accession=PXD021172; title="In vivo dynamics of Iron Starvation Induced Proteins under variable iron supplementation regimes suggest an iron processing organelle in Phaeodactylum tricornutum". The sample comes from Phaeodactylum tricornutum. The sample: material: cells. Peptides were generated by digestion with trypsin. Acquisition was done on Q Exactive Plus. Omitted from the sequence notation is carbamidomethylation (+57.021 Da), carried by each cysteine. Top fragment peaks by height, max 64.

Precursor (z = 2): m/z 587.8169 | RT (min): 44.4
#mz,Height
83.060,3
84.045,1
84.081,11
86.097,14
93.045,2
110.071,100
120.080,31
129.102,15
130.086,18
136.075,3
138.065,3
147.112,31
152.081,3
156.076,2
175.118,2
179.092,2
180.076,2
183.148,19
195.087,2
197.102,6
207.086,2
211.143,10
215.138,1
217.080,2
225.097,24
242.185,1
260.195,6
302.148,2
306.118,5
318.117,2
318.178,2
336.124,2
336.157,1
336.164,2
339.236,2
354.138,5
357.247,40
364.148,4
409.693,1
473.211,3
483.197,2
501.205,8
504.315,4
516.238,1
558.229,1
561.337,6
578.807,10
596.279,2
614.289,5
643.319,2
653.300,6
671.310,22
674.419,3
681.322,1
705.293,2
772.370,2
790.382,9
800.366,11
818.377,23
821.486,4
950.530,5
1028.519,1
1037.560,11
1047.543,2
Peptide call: HSEFIGFPIK
ID confidence: 99%
Mods: none; Molecular formula: C57H83N13O14; Share of listed intensity explained: 92%; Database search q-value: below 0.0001; Protein match: Heat shock protein 90 (Q5DK78); Location: 175-184; Observed mass: 1173.619 Da
Annotation:
* 84.045 = imm(E-H2O)
* 84.081 = imm(K-NH3)
* 86.097 = imm(L/I)
* 110.071 = imm(H)
* 120.080 = imm(F)
* 129.102 = y1-H2O
* 130.086 = y1-NH3
* 147.112 = y1
* 183.148 = internal PI-CO
* 197.102 = a2
* 207.086 = b2-H2O
* 211.143 = internal PI
* 217.080 = internal SE
* 225.097 = b2
* 242.185 = y2-H2O
* 260.195 = y2
* 302.148 = internal GFP
* 318.178 = internal FIG
* 336.157 = b6(2+)
* 339.236 = y3-H2O
* 354.138 = b3
* 357.247 = y3
* 364.148 = internal SEF
* 409.693 = b7(2+)
* 473.211 = a4
* 483.197 = b4-H2O
* 501.205 = b4
* 504.315 = y4
* 561.337 = y5
* 578.807 = precursor-H2O(2+)
* 596.279 = b5-H2O
* 614.289 = b5
* 643.319 = a6
* 653.300 = b6-H2O
* 671.310 = b6
* 674.419 = y6
* 790.382 = a7
* 800.366 = b7-H2O
* 818.377 = b7
* 821.486 = y7
* 950.530 = y8
* 1028.519 = b9
* 1037.560 = y9